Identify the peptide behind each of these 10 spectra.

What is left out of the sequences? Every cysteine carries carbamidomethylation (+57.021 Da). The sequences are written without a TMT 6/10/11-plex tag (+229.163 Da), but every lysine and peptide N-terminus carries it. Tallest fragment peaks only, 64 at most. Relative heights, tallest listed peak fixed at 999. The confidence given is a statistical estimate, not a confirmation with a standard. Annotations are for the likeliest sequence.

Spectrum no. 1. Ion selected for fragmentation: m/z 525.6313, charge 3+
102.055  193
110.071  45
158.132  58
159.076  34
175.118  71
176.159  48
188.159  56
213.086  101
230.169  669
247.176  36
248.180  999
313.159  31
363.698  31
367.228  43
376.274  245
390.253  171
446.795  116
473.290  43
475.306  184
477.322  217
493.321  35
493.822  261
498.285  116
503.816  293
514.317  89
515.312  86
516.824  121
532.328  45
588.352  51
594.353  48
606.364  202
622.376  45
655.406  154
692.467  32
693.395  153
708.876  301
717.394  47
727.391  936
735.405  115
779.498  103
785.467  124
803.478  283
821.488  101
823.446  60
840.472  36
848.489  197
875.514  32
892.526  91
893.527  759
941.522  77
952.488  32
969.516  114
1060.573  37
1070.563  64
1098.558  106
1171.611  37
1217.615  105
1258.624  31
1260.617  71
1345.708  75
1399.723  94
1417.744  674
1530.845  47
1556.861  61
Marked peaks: 376.274 y1+, 477.322 y2+, 606.364 y3+, 735.405 y4+, 848.489 y5+, 1060.573 y7+, 515.312 b2+, 727.391 b4+, 840.472 b5+, 969.516 b6+, 1098.558 b7+, 588.352 y3-H2O+, 717.394 y4-H2O+, 498.285 b2-NH3+, 594.353 b3-H2O+, 823.446 b5-NH3+, 952.488 b6-NH3+, 941.522 a6+, 1070.563 a7+, 102.055 imm(E), 230.169 tag ion
ID: ERPDLEETK, probability 99%
Chemical formula: C62[13C]8H117N15[15N]2O23; Precursor mass error: +0.2 ppm; Source protein: AAA+ ATPase domain-containing protein (NEMVEDRAFT_v1g159788, A7RKK0)

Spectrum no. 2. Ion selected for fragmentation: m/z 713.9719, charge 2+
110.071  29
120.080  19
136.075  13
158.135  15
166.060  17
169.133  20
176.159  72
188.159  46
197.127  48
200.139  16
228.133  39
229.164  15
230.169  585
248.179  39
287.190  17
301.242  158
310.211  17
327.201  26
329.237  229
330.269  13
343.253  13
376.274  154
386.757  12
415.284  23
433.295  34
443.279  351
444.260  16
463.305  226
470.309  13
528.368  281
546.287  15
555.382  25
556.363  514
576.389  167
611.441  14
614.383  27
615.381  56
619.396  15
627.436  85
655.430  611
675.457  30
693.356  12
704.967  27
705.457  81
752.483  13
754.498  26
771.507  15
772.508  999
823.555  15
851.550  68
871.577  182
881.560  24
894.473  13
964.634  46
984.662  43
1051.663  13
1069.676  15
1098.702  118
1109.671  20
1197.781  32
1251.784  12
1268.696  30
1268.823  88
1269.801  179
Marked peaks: 376.274 y1+, 463.305 y2+, 576.389 y3+, 675.457 y4+, 772.508 y5+, 386.757 y5++, 871.577 y6+, 984.662 y7+, 1098.702 y8+, 329.237 b1+, 443.279 b2+, 556.363 b3+, 655.430 b4+, 752.483 b5+, 851.550 b6+, 964.634 b7+, 1051.663 b8+, 754.498 y5-H2O+, 301.242 a1+, 415.284 a2+, 528.368 a3+, 627.436 a4+, 823.555 a6+, 704.967 precursor-H2O++, 705.457 precursor-NH3++, 169.133 internal-VP-CO, 197.127 internal-VP, 200.139 internal-NI-CO, 228.133 internal-NI, 310.211 internal-IVP, 327.201 internal-NIV, 230.169 tag ion
ID: VNIVPVISK, probability 99%
Chemical formula: C61[13C]8H121N13[15N]2O16; Precursor mass error: -2.3 ppm; Source protein: Septin (NEMVEDRAFT_v1g172695, A7SP25)

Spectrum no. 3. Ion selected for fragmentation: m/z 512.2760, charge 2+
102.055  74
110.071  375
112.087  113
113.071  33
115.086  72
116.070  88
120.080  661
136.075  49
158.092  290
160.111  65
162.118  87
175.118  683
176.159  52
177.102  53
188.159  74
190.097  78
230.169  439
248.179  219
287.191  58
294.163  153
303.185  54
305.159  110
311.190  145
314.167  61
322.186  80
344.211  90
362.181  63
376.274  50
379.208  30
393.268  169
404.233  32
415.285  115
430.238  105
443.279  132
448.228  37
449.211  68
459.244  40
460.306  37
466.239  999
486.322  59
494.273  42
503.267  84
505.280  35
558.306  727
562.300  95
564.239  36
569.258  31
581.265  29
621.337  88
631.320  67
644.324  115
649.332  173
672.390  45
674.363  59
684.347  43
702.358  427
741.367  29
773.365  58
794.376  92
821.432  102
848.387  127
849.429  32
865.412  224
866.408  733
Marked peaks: 175.118 y1+, 322.186 y2+, 379.208 y3+, 466.239 y4+, 581.265 y5+, 287.191 b1+, 344.211 b2+, 443.279 b3+, 558.306 b4+, 702.358 b6+, 849.429 b7+, 158.092 y1-NH3+, 305.159 y2-NH3+, 362.181 y3-NH3+, 448.228 y4-H2O+, 449.211 y4-NH3+, 564.239 y5-NH3+, 684.347 b6-H2O+, 415.285 a3+, 674.363 a6+, 821.432 a7+, 503.267 precursor-H2O++, 112.087 imm(R-NH3), 120.080 imm(F), 230.169 tag ion
ID: GGVDSGFR, probability 99%
Chemical formula: C41[13C]4H71N12[15N]O14; Precursor mass error: +2.6 ppm; Source protein: Gelsolin-like domain-containing protein (NEMVEDRAFT_v1g158484, A7RGV0)

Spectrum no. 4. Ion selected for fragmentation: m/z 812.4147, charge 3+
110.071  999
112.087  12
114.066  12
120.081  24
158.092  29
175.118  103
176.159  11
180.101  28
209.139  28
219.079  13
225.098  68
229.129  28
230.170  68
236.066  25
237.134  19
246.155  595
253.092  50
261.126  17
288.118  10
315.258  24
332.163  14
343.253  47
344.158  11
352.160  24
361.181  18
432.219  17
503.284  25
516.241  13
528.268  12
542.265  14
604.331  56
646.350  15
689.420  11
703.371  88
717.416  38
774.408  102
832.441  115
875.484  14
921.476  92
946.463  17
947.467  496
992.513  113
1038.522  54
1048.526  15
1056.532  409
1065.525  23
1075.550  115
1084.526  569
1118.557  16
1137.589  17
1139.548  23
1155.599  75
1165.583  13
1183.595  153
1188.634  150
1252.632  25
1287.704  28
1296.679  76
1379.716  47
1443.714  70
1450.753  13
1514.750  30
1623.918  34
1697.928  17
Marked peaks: 175.118 y1+, 246.155 y2+, 361.181 y3+, 432.219 y4+, 646.350 y6+, 703.371 y7+, 774.408 y8+, 921.476 y9+, 992.513 y10+, 1139.548 y11+, 1252.632 y12+, 343.253 b1+, 503.284 b2+, 604.331 b3+, 717.416 b4+, 832.441 b5+, 947.467 b6+, 1084.526 b7+, 1183.595 b8+, 1296.679 b9+, 1443.714 b10+, 1514.750 b11+, 158.092 y1-NH3+, 229.129 y2-NH3+, 344.158 y3-NH3+, 516.241 y5-NH3+, 1075.550 y11-CH4SO+, 1188.634 y12-CH4SO+, 1287.704 y13-CH4SO+, 1165.583 b8-H2O+, 1379.716 b10-CH4SO+, 1450.753 b11-CH4SO+, 315.258 a1+, 689.420 a4+, 1056.532 a7+, 1155.599 a8+, 209.139 internal-HV-CO, 219.079 internal-M[+15.9949]A, 225.098 internal-DH-CO, 237.134 internal-HV, 253.092 internal-DH, 261.126 internal-LM[+15.9949], 288.118 internal-TAD, 332.163 internal-LM[+15.9949]A, 352.160 internal-DHV, 110.071 imm(H), 112.087 imm(R-NH3), 120.081 imm(F), 230.170 tag ion
ID: ICTLDDHVLM[+15.9949]AFAGLTADAR, probability 99%
Chemical formula: C102[13C]4H172N27[15N]O33S2; Precursor mass error: +1.4 ppm; Source protein: Proteasome subunit alpha type (NEMVEDRAFT_v1g179894, A7RMQ8)

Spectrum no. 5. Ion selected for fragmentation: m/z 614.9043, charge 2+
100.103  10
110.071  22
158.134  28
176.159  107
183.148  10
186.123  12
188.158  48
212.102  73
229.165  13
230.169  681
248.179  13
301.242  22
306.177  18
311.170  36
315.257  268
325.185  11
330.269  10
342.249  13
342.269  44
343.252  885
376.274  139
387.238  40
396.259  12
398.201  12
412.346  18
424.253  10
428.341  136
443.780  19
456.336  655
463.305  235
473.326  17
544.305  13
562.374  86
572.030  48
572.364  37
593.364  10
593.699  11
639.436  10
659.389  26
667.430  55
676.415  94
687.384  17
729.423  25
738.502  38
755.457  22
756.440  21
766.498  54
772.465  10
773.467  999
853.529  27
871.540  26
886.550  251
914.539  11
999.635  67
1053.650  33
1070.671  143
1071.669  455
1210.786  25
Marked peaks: 376.274 y1+, 463.305 y2+, 562.374 y3+, 676.415 y4+, 773.467 y5+, 387.238 y5++, 886.550 y6+, 443.780 y6++, 343.252 b1+, 456.336 b2+, 667.430 b4+, 766.498 b5+, 853.529 b6+, 659.389 y4-NH3+, 755.457 y5-H2O+, 756.440 y5-NH3+, 315.257 a1+, 428.341 a2+, 639.436 a4+, 738.502 a5+, 212.102 internal-PN, 311.170 internal-PNV, 325.185 internal-LPN, 398.201 internal-PNVS, 424.253 internal-LPNV, 230.169 tag ion
ID: LLPNVSK, probability 99%
Chemical formula: C51[13C]8H103N11[15N]2O14; Precursor mass error: -1.3 ppm; Source protein: Gelsolin-like domain-containing protein (NEMVEDRAFT_v1g158484, A7RGV0)

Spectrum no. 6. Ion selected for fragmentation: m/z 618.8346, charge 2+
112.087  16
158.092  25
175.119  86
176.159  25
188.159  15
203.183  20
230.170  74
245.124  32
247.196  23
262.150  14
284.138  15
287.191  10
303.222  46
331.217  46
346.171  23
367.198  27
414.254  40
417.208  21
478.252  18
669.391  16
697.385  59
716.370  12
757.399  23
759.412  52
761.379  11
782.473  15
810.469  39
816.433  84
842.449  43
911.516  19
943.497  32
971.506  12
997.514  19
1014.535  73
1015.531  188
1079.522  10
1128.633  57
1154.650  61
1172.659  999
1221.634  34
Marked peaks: 175.119 y1+, 262.150 y2+, 759.412 y6+, 331.217 b1+, 478.252 b2+, 761.379 b4+, 158.092 y1-NH3+, 245.124 y2-NH3+, 346.171 y3-NH3+, 842.449 y7-CH4SO+, 414.254 b2-CH4SO+, 697.385 b4-CH4SO+, 810.469 b5-CH4SO+, 911.516 b6-CH4SO+, 303.222 a1+, 112.087 imm(R-NH3), 230.170 tag ion
ID: TM[+15.9949]PWLTSR, probability 90%
Chemical formula: C52[13C]4H90N13[15N]O15S; Precursor mass error: +0.9 ppm; Source protein: Alpha actinin (NEMVEDRAFT_v1g206855, A7S4X0)

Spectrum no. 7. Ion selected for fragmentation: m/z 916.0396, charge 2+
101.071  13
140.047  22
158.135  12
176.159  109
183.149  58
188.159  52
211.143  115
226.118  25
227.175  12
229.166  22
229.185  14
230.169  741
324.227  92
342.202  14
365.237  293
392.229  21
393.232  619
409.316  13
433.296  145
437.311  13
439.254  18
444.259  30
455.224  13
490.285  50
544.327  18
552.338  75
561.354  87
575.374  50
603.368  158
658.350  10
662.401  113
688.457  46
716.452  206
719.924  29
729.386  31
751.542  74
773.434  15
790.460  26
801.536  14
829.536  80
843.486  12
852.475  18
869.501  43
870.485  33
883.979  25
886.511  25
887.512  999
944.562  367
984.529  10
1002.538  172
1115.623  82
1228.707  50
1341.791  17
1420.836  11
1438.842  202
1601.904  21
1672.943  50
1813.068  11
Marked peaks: 433.296 y2+, 561.354 y3+, 662.401 y4+, 790.460 y5+, 887.512 y6+, 444.259 y6++, 1002.538 y7+, 1115.623 y8+, 1228.707 y9+, 1341.791 y10+, 1438.842 y11+, 719.924 y11++, 393.232 b1+, 490.285 b2+, 603.368 b3+, 716.452 b4+, 829.536 b5+, 944.562 b6+, 544.327 y3-NH3+, 773.434 y5-NH3+, 869.501 y6-H2O+, 870.485 y6-NH3+, 984.529 y7-H2O+, 1420.836 y11-H2O+, 365.237 a1+, 575.374 a3+, 688.457 a4+, 801.536 a5+, 183.149 internal-PL-CO, 211.143 internal-PL, 226.118 internal-PQ, 227.175 internal-LL, 324.227 internal-PLL, 342.202 internal-LID, 437.311 internal-PLLI, 439.254 internal-LIDP, 455.224 internal-PQTQ, 552.338 internal-PLLID, 101.071 imm(Q), 230.169 tag ion
ID: YPLLIDPQTQGK, probability 99%
Chemical formula: C79[13C]8H141N17[15N]2O23; Precursor mass error: -0.6 ppm; Source protein: AAA+ ATPase domain-containing protein (NEMVEDRAFT_v1g135061, A7SWB3)

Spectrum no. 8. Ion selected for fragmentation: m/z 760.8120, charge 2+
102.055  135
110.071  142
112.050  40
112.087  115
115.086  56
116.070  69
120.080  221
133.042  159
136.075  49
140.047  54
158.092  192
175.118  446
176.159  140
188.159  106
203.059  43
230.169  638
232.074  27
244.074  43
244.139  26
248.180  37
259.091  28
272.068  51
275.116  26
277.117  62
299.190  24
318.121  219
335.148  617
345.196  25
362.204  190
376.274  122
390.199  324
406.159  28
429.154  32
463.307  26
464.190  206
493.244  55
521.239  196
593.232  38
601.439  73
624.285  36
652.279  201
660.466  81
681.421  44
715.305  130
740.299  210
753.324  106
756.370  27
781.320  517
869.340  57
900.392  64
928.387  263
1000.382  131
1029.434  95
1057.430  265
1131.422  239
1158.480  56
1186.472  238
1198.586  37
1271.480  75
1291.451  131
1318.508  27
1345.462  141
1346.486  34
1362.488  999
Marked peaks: 175.118 y1+, 335.148 y2+, 464.190 y3+, 593.232 y4+, 740.299 y5+, 869.340 y6+, 1000.382 y7+, 1131.422 y8+, 390.199 b1+, 521.239 b2+, 652.279 b3+, 781.320 b4+, 928.387 b5+, 1057.430 b6+, 1186.472 b7+, 158.092 y1-NH3+, 318.121 y2-NH3+, 362.204 a1+, 493.244 a2+, 624.285 a3+, 753.324 a4+, 900.392 a5+, 1029.434 a6+, 1158.480 a7+, 259.091 internal-EE, 277.117 internal-EF, 406.159 internal-EFE, 102.055 imm(E), 112.087 imm(R-NH3), 120.080 imm(F), 133.042 imm(C(cam)), 230.169 tag ion
ID: CMMEFEECR, probability 99%
Chemical formula: C58[13C]4H98N15[15N]O20S4; Precursor mass error: -2.4 ppm; Source protein: Uncharacterized protein (NEMVEDRAFT_v1g240988, A7RVK1)

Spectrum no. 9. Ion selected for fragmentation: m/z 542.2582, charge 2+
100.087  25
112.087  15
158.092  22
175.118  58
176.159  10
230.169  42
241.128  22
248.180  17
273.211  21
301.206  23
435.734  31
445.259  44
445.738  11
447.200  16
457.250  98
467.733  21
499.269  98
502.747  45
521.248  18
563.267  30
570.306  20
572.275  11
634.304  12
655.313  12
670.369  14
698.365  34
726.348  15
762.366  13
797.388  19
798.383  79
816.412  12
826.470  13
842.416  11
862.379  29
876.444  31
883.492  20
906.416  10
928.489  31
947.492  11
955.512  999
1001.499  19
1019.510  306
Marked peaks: 175.118 y1+, 521.248 y4+, 301.206 b1+, 563.267 b3+, 634.304 b4+, 762.366 b5+, 158.092 y1-NH3+, 457.250 y4-CH4SO+, 572.275 y5-CH4SO+, 499.269 b3-CH4SO+, 570.306 b4-CH4SO+, 698.365 b5-CH4SO+, 273.211 a1+, 112.087 imm(R-NH3), 230.169 tag ion
ID: AM[+15.9949]DAQM[+15.9949]R, probability 90%
Chemical formula: C39[13C]4H75N12[15N]O15S2; Precursor mass error: -3.1 ppm; Source protein: Laminin subunit beta-1 (NEMVEDRAFT_v1g187372, A7S9X8)

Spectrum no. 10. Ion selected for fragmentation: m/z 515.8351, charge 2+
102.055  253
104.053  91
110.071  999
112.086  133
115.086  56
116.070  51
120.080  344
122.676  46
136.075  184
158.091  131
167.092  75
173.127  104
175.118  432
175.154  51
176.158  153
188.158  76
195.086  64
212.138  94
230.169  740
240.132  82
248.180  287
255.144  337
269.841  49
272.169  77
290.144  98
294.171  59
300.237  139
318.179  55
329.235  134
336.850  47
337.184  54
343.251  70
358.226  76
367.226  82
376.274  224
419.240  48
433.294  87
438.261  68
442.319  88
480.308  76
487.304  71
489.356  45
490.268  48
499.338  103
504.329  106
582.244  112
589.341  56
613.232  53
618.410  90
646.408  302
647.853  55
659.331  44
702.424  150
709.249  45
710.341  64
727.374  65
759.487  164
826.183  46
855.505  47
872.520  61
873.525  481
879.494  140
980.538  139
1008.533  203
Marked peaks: 175.118 y1+, 272.169 y2+, 589.341 y5+, 702.424 y6+, 329.235 b1+, 442.319 b2+, 499.338 b3+, 646.408 b4+, 759.487 b5+, 158.091 y1-NH3+, 255.144 y2-NH3+, 618.410 a4+, 318.179 internal-IGF, 112.086 imm(R-NH3), 120.080 imm(F), 230.169 tag ion
ID: VIGFLPR, probability 98%
Chemical formula: C47[13C]4H84N11[15N]O10; Precursor mass error: +1.8 ppm; Source protein: MRH domain-containing protein (NEMVEDRAFT_v1g244980, A7SFU0)

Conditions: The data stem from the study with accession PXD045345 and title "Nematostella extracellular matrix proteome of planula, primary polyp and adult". Species of origin: Nematostella vectensis. The proteins had been digested by trypsin. Acquisition instrument: Q Exactive.